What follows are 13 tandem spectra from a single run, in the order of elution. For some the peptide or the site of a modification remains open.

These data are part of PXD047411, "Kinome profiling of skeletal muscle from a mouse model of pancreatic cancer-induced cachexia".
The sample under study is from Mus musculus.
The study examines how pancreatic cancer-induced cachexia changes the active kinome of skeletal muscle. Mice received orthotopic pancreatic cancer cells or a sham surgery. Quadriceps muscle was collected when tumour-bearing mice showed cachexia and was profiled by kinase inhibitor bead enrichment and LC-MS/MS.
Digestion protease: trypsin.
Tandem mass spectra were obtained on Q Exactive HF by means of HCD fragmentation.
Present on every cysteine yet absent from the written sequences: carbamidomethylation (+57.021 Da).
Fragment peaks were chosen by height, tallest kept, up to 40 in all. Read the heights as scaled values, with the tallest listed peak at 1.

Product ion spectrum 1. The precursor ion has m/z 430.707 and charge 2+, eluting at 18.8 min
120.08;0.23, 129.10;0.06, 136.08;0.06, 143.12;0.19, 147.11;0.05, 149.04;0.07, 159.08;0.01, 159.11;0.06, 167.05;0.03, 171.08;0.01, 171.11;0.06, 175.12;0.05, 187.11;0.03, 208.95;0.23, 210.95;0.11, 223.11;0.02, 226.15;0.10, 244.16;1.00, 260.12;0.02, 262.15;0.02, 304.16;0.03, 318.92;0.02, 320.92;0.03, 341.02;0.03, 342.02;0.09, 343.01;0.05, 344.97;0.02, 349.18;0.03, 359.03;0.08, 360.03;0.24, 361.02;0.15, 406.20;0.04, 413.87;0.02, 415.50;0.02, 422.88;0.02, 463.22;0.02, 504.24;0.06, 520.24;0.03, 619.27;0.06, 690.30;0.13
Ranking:
- GLADAEER (85%)
Elemental formula: C34H57N11O15; Matched intensity: 16%; Bonds covered: 5 of 7; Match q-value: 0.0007
Interpreted peaks: 143.12: a(2), 171.11: b(2), 175.12: y(1), 304.16: y(2), 504.24: y(4), 619.27: y(5), 690.30: y(6)

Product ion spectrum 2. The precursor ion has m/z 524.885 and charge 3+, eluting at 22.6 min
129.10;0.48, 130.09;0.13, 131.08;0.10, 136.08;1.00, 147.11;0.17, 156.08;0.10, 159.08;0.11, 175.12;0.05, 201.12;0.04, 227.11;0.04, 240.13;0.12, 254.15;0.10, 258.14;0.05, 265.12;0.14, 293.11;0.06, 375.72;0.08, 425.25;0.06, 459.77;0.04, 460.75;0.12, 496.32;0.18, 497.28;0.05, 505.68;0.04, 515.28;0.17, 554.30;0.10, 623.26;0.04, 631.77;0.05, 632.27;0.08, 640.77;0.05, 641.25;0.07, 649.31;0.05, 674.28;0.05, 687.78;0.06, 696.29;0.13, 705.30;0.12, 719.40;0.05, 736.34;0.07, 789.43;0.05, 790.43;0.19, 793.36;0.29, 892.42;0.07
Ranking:
- YEETHAELEASQK, carrying a calcium ion in place of two protons (+37.947 Da) at an undetermined site (40%)
Interpreted peaks: 129.10: y(1)-H2O, 130.09: y(1)-NH3, 136.08: Imm-Y, 147.11: y(1), 258.14: y(2)-NH3, 265.12: a(2), 293.11: b(2), 631.77: y(11)-H2O 2+, 632.27: y(11)-NH3 2+, 640.77: y(11) 2+, 696.29: y(12)-H2O 2+, 705.30: y(12) 2+

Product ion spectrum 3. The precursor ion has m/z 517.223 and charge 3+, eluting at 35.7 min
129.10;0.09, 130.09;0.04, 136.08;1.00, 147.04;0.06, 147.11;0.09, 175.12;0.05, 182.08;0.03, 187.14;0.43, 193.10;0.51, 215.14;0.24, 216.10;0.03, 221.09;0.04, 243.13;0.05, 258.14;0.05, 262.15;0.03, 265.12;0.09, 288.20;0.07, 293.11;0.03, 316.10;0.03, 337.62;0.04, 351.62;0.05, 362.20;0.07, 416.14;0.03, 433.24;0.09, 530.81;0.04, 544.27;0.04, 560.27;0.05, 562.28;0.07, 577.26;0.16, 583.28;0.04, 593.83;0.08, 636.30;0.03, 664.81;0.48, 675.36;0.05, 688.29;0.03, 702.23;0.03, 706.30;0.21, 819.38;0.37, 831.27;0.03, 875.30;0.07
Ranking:
- YEETQAELEASQK with an aluminium ion in place of three protons (+23.958 Da) (unlocalised) (90%)
Protein's organism: Mus musculus
Interpreted peaks: 129.10: y(1)-H2O, 130.09: y(1)-NH3, 136.08: Imm-Y, 147.11: y(1), 258.14: y(2)-NH3, 265.12: a(2), 293.11: b(2), 362.20: y(3), 433.24: y(4), 544.27: y(5)-H2O, 562.28: y(5), 675.36: y(6), 875.30: b(7)

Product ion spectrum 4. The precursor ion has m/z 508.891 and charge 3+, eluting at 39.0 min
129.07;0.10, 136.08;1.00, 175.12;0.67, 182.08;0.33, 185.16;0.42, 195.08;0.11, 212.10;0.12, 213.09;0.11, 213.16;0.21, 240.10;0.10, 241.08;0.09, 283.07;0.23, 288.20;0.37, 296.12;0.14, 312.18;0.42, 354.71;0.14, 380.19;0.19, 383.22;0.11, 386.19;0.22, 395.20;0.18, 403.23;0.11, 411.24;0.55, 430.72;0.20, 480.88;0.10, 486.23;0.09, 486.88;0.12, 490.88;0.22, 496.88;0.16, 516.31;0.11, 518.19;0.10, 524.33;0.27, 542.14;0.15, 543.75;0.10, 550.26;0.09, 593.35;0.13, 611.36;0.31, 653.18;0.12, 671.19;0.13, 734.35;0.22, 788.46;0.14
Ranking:
- QEYDEAGPSIVHR with an aluminium ion in place of three protons (+23.958 Da); the site is not settled (90%)
Interpreted peaks: 129.07: internal AG, 136.08: Imm-Y, 175.12: y(1), 185.16: internal IV-CO, 213.16: internal IV, 240.10: b(2)-H2O, 241.08: b(2)-NH3, 312.18: y(2), 354.71: y(6) 2+, 383.22: y(7) 2+, 411.24: y(3), 486.23: y(9)-H2O 2+, 518.19: b(4)-H2O, 524.33: y(4), 543.75: y(10)-H2O 2+, 593.35: y(5)-H2O, 611.36: y(5), 671.19: b(5)-H2O

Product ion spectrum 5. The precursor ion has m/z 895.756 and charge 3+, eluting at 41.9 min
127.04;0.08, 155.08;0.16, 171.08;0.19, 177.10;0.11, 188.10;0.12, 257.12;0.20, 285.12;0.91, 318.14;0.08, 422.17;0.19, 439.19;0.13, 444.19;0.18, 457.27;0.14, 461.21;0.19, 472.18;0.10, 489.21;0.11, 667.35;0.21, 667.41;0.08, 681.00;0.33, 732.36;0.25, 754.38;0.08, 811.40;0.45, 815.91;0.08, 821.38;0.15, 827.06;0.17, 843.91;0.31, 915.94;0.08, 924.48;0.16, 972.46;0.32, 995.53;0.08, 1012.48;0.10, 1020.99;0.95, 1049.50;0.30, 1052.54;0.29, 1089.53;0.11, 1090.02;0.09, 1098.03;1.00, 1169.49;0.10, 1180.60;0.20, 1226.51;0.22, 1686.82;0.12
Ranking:
- GPGGGFGGGIGGGIGGGRGFGGGGFGGGYGGGGR at M+1 (45%)
Interpreted peaks: 155.08: b(2), 843.91: b(22) 2+, 1012.48: y(25)-NH3 2+, 1020.99: y(25) 2+, 1049.50: y(26) 2+, 1098.03: y(28)-NH3 2+, 1686.82: b(22)

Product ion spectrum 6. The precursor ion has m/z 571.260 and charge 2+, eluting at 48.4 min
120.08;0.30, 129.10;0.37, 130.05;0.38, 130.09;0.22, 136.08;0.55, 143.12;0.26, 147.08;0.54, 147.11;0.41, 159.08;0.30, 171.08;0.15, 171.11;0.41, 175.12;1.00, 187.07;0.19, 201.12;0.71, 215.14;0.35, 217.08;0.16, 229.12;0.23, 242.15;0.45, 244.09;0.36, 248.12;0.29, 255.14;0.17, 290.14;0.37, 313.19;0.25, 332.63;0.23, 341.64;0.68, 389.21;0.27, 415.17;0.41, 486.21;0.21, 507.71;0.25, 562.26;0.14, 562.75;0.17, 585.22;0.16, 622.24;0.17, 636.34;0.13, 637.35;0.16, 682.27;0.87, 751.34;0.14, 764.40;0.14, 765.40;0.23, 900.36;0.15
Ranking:
- VAAAFPGDVDR and an aluminium ion in place of three protons (+23.958 Da), position not fixed by the fragments (90%)
Interpreted peaks: 120.08: Imm-F, 143.12: a(2), 171.11: b(2), 175.12: y(1), 242.15: b(3), 290.14: y(2), 313.19: b(4), 332.63: y(6)-H2O 2+, 341.64: y(6) 2+, 389.21: y(3), 415.17: y(7) 2+, 486.21: y(9) 2+, 562.26: precursor-H2O 2+, 562.75: precursor-H2O 2+ 13C, 585.22: y(5), 682.27: y(6)

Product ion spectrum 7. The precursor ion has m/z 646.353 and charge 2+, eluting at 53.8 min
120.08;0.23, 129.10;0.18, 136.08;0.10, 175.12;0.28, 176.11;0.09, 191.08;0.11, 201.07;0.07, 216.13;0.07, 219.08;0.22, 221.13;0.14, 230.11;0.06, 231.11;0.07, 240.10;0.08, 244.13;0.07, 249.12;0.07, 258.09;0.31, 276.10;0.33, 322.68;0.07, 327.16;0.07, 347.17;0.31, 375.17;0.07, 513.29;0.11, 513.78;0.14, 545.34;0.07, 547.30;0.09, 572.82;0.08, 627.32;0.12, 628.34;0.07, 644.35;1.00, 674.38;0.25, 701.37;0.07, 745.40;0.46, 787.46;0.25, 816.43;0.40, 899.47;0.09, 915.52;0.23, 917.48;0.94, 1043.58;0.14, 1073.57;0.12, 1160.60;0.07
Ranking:
- FTQQIEELKR (99%)
Elemental formula: C57H94N16O18; Matched intensity: 27%; Bonds covered: 7 of 9; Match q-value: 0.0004
Interpreted peaks: 120.08: Imm-F, 175.12: y(1), 221.13: a(2), 231.11: b(2)-H2O, 249.12: b(2), 513.29: y(8)-H2O 2+, 513.78: y(8)-NH3 2+, 545.34: y(4), 572.82: y(9) 2+, 674.38: y(5), 787.46: y(6), 915.52: y(7), 1043.58: y(8)

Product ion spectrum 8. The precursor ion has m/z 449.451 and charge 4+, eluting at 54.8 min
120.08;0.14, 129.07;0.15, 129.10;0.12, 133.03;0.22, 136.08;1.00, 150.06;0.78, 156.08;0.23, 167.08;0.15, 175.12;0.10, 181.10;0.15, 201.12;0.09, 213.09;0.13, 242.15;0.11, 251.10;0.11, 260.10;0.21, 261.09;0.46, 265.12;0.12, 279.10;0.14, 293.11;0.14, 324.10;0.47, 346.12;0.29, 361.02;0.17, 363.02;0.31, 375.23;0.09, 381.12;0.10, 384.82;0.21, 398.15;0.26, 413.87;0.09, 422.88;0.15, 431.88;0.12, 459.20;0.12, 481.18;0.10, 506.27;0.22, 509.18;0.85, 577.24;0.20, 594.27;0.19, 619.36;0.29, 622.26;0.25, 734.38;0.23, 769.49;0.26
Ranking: unknown

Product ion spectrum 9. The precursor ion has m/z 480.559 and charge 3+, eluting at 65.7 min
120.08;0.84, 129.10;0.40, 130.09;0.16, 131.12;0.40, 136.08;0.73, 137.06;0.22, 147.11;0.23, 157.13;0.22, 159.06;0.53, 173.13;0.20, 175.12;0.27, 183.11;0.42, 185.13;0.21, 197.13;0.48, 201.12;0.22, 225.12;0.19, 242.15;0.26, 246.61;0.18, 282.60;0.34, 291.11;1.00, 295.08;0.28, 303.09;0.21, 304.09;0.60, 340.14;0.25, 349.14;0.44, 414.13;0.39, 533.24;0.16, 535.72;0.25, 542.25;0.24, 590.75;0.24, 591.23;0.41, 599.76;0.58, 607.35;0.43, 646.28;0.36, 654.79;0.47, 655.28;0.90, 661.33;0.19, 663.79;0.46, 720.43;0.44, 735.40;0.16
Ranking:
- LQDLEEALQQSK with a calcium ion in place of two protons (+37.947 Da); the site is not settled (40%)
Interpreted peaks: 129.10: y(1)-H2O, 130.09: y(1)-NH3, 147.11: y(1), 225.12: b(2)-NH3, 242.15: b(2), 533.24: y(9)-H2O 2+, 542.25: y(9) 2+, 599.76: y(10) 2+, 654.79: y(11)-H2O 2+, 655.28: y(11)-NH3 2+, 663.79: y(11) 2+

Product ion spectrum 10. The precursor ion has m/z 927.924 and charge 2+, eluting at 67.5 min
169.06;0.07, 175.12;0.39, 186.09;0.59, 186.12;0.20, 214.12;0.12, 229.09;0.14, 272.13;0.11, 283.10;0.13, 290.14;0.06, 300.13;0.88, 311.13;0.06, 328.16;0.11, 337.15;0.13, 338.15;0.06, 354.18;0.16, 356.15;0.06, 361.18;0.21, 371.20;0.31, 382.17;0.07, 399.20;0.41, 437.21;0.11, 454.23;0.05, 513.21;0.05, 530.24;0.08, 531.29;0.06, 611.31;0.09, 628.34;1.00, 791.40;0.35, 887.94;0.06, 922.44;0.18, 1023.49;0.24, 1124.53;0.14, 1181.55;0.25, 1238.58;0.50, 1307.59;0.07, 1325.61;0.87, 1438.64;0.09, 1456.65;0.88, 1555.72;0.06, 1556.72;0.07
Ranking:
- ANNVMSGGTTMYPGIADR (99%)
Elemental formula: C76H123N23O27S2; Matched intensity: 93%; Bonds covered: 15 of 17; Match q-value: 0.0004; Protein's organism: Mus musculus
Interpreted peaks: 169.06: b(2)-NH3, 175.12: y(1), 186.09: b(2), 186.12: internal NV-CO, 214.12: internal NV, 229.09: internal NN, 272.13: a(3), 283.10: b(3)-NH3, 290.14: y(2), 300.13: b(3), 328.16: internal NNV, 361.18: y(3), 371.20: a(4), 382.17: b(4)-NH3, 399.20: b(4), 513.21: b(5)-NH3, 530.24: b(5), 531.29: y(5), 611.31: y(6)-NH3, 628.34: y(6), 791.40: y(7), 922.44: y(8), 1023.49: y(9), 1124.53: y(10), 1181.55: y(11), 1238.58: y(12), 1307.59: y(13)-H2O, 1325.61: y(13), 1438.64: y(14)-H2O, 1456.65: y(14), 1555.72: y(15), 1556.72: y(15) 13C

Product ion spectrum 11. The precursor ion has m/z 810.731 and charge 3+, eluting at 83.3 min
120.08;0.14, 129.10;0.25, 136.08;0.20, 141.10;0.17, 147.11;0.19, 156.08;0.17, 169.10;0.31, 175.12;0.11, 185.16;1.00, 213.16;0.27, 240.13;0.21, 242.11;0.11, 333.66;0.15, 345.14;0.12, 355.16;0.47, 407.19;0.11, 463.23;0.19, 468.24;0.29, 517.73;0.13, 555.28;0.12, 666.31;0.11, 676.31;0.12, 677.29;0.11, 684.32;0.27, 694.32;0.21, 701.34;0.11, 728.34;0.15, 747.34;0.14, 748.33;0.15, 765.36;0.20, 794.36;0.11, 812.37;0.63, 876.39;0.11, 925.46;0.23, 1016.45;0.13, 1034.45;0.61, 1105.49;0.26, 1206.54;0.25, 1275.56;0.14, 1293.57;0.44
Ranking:
- VIPAADLSEQISTAGTE(-h2o)ASGTGNMK (20%)
- VIPAADLSEQISTAGT(-h2o)EASGTGNMK (15%)
These differ only in where the modification sits.
Interpreted peaks, taking the likeliest candidate: 129.10: y(1)-H2O, 141.10: internal PA-CO, 147.11: y(1), 169.10: internal PA, 185.16: a(2), 213.16: b(2), 240.13: internal PAA, 345.14: internal SEQ, 355.16: internal PAAD, 468.24: internal PAADL, 517.73: y(11) 2+, 555.28: internal PAADLS, 676.31: y(7)-H2O, 677.29: y(7)-NH3, 694.32: y(7), 747.34: y(8)-H2O, 748.33: y(8)-NH3, 765.36: y(8), 876.39: y(9), 1016.45: y(11)-H2O, 1034.45: y(11), 1105.49: y(12), 1206.54: y(13), 1275.56: y(14)-H2O, 1293.57: y(14)

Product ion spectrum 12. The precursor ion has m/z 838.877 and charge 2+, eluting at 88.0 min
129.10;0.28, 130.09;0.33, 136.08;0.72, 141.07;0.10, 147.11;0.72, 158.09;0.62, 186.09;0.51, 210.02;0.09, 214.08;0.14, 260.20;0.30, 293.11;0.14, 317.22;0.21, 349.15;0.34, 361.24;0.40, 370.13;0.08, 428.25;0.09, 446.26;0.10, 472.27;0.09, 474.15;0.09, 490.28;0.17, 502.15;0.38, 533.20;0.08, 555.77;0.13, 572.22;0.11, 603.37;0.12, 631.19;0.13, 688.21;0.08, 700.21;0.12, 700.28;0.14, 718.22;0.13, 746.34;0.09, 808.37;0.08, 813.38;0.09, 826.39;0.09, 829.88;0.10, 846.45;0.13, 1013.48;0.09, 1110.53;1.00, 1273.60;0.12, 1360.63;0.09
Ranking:
- NAYEESLDQLETLK plus an aluminium ion in place of three protons (+23.958 Da), site not determined (90%)
Interpreted peaks: 129.10: y(1)-H2O, 130.09: y(1)-NH3, 136.08: Imm-Y, 147.11: y(1), 158.09: a(2), 186.09: b(2), 260.20: y(2), 349.15: b(3), 361.24: y(3), 472.27: y(4)-H2O, 474.15: a(4), 490.28: y(4), 502.15: b(4), 603.37: y(5), 631.19: b(5), 700.21: b(6)-H2O, 718.22: b(6), 746.34: y(12) 2+, 829.88: precursor-H2O 2+, 846.45: y(7)

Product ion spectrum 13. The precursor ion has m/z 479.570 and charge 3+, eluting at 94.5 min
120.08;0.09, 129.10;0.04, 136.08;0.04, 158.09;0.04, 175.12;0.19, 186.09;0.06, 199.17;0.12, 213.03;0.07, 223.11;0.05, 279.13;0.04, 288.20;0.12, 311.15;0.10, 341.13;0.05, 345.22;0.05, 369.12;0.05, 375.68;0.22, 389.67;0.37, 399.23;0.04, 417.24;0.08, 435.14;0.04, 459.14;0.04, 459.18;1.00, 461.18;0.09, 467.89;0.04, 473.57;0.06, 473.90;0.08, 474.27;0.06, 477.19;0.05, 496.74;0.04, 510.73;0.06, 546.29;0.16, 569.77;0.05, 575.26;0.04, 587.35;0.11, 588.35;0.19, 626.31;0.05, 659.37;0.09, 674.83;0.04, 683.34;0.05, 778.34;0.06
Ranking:
- ANLLQAEIEELR + a calcium ion in place of two protons (+37.947 Da) (site open) (90%)
Interpreted peaks: 158.09: a(2), 175.12: y(1), 186.09: b(2), 288.20: y(2), 399.23: y(3)-H2O, 417.24: y(3), 473.57: precursor-H2O 3+, 473.90: precursor-NH3 3+, 546.29: y(4), 569.77: y(9) 2+, 626.31: y(10) 2+, 659.37: y(5), 674.83: y(11)-NH3 2+, 683.34: y(11) 2+, 778.34: b(7)